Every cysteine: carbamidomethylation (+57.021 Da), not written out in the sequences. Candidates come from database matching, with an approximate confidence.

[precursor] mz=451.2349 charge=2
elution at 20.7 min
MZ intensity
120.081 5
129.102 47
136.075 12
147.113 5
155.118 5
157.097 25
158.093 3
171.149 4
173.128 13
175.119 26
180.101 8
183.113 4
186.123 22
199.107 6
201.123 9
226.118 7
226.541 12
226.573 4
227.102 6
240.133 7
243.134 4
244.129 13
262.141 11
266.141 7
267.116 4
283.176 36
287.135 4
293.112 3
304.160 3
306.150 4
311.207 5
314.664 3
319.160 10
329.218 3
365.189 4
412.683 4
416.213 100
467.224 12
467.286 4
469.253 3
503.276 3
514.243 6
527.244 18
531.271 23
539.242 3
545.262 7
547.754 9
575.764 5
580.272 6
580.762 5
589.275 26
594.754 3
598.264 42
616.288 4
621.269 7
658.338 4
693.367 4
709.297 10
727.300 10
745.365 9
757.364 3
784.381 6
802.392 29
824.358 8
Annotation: y2 +KD at 262.141 | y3 +G at 319.160 | y4 +P at 416.213 | y6 +IE at 658.338 | y7 +S at 745.365 | y8 +G at 802.392 | b2 +VG at 157.097 | b3 +S at 244.129 | y5-H2O at 527.244 | y8-H2O at 784.381 | b3-H2O at 226.118 | a2 at 129.102 | internal PGK at 283.176
Candidates, best first: {"VGSIEPGKD": "50%", "VGSLEPGKD": "50%"}
The sequence fits with Ile and with Leu.

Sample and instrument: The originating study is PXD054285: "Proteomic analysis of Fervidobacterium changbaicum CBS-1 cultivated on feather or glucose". Sample: Fervidobacterium changbaicum. Experimental condition: strain: CBS-1; genome: CP026721. The proteins underwent trypsin digestion. Instrument for these spectra: Orbitrap Exploris 480.